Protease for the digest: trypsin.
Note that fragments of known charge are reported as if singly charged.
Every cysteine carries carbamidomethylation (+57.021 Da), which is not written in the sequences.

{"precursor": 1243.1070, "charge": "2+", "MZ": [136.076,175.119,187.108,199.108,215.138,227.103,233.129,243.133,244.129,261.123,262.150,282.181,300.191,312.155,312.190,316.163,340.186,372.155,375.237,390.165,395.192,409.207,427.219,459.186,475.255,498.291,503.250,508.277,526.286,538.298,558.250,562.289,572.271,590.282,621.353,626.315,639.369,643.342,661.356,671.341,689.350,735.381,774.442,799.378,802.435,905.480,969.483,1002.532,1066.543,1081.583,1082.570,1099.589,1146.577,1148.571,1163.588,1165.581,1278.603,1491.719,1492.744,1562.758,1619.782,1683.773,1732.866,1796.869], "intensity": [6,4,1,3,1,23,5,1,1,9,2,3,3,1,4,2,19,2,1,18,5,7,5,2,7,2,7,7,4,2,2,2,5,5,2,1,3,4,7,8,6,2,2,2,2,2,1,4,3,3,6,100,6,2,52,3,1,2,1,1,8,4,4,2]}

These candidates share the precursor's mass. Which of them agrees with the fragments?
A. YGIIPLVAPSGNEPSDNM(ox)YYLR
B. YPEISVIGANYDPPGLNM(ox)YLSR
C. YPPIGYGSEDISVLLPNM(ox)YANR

B fits best. Looking at matched b and y ions, we get 1 for A, 17 for B and 3 for C.

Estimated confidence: 99%
Fragment matches:
m/z 136.08: imm Y
m/z 175.12: y1
m/z 233.13: a2
m/z 261.12: b2
m/z 262.15: y2
m/z 282.18: internal-ISV-H2O
m/z 300.19: internal-ISV
m/z 340.19: internal-PEI
m/z 372.16: b3-H2O
m/z 375.24: y3
m/z 390.17: b3
m/z 427.22: internal-PEIS
m/z 475.26: a4
m/z 503.25: b4
m/z 526.29: internal-PEISV
m/z 538.30: y4
m/z 562.29: a5
m/z 572.27: b5-H2O
m/z 590.28: b5
m/z 639.37: internal-PEISVI
m/z 661.36: a6
m/z 671.34: b6-H2O
m/z 689.35: b6
m/z 735.38: y6-CH4SO
m/z 774.44: a7
m/z 799.38: y6
m/z 802.44: b7
m/z 905.48: y8-CH4SO
m/z 969.48: y8
m/z 1002.53: y9-CH4SO
m/z 1066.54: y9
m/z 1099.59: y10-CH4SO
m/z 1163.59: y10
m/z 1278.60: y11
m/z 1491.72: y13-CH4SO
m/z 1562.76: y14-CH4SO
m/z 1619.78: y15-CH4SO
m/z 1683.77: y15
m/z 1732.87: y16-CH4SO
m/z 1796.87: y16